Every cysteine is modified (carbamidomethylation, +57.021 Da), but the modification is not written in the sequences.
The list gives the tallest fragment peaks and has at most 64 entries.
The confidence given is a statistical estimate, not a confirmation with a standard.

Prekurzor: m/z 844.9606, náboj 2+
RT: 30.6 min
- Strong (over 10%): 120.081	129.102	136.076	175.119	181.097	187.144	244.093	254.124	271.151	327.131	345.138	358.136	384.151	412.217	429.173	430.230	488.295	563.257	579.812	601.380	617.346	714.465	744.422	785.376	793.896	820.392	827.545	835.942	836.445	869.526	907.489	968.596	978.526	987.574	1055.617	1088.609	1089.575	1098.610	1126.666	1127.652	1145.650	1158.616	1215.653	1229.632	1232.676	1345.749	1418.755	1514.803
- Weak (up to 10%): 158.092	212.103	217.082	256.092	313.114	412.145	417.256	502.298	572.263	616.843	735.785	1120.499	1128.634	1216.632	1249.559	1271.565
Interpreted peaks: none
Top hit: not identified
Neutral mass: 1687.907 Da

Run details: For digestion, trypsin was used. Acquisition details: instrument Q Exactive HF, fragmentation HCD.